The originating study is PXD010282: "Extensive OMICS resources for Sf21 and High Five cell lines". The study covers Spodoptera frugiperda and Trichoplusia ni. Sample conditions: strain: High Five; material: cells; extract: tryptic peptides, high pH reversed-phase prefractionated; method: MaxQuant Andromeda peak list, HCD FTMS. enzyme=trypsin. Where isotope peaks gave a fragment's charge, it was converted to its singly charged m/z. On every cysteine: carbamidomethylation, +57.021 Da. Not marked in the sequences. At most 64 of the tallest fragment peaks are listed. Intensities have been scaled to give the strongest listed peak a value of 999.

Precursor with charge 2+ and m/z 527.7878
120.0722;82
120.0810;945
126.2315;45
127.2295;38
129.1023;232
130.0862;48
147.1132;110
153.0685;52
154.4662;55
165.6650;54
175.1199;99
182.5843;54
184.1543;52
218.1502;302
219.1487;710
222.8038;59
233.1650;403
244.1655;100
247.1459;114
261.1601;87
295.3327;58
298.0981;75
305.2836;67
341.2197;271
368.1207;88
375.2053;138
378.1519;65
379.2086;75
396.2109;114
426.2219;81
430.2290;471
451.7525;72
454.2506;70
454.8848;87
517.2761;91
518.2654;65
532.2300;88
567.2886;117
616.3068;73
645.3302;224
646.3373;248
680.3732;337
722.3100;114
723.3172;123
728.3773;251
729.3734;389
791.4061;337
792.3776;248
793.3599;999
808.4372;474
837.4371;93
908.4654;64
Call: FVQLHPDAK [99%]
PTMs: none
Formula: C49H75N13O13
Calculated monoisotopic mass: 1053.5607 Da
Mass error: +0.3 ppm
Bond coverage: 7 of 8
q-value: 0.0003
Neutral mass: 1053.561 Da
Residues whose order the peaks leave open: P6-D7
Explained peaks: imm(F) (120.0810) | y1-H2O (129.1023) | y1-NH3 (130.0862) | y1 (147.1132) | y2 (218.1502) | a2 (219.1487) | b2 (247.1459) | int VQL (341.2197) | b3 (375.2053) | int QLH (379.2086) | y7-NH3^2 (396.2109) | y4 (430.2290) | y8^2 (454.2506) | y5 (567.2886) | y6 (680.3732) | y7-NH3 (791.4061) | y7 (808.4372) | b7 (837.4371) | b8 (908.4654)